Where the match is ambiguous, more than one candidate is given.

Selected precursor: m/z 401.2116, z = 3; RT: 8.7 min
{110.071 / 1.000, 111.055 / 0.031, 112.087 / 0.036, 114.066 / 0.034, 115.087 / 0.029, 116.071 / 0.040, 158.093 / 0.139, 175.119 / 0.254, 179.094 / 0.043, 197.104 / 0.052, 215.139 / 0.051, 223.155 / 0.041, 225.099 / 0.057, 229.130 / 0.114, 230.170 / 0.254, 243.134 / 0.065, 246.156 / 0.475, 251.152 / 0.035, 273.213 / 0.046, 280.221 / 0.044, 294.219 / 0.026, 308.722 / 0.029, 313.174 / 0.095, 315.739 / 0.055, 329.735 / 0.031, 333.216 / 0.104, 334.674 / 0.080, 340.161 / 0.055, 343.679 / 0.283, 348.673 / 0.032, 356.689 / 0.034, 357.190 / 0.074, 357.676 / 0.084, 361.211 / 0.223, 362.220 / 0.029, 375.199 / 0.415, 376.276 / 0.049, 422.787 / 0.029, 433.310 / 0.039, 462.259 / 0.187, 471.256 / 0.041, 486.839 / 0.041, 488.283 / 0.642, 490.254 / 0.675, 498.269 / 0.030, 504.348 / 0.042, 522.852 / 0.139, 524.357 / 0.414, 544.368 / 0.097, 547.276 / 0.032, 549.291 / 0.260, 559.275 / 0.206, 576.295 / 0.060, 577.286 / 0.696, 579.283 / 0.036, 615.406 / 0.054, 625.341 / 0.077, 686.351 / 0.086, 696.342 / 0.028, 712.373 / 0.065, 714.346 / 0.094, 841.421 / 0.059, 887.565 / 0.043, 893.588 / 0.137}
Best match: (+229.16)-MESHLEAR
How sure: 0.99
Modified residues: a TMT 6/10/11-plex tag on the N-terminus
Theoretical neutral mass: 1200.6124 Da
Precursor error: +0.5 ppm
Explained intensity: 76%
Cleavages seen: 7 of 7
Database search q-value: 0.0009
Observed mass: 1200.613 Da
Residues whose order the peaks leave open: none
Fragment matches:
ion	m/z
immonium H	110.071
immonium R-17	112.087
y1-17	158.093
y1	175.119
internal-SH-28	197.104
internal-LE-28	215.139
internal-HL-28	223.155
internal-SH	225.099
y2-17	229.130
tag ion	230.170
internal-LE	243.134
y2	246.156
internal-HL	251.152
y5^2	313.174
a1	333.216
b4-18^2	348.673
y6^2	356.689
y3-18	357.190
b4^2	357.676
b1	361.211
y3	375.199
a2	462.259
y4-17	471.256
y4	488.283
b2	490.254
a3	549.291
b3-18	559.275
b3	577.286
y5	625.341
a4	686.351
y6	712.373
b4	714.346
y7	841.421

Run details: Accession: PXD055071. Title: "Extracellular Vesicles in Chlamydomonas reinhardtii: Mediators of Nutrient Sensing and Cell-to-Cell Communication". The sample was obtained from Chlamydomonas reinhardtii. Sample details: material: extracellular vesicles from culture medium. Proteins were digested with trypsin. Data were collected with HCD fragmentation on Orbitrap Fusion.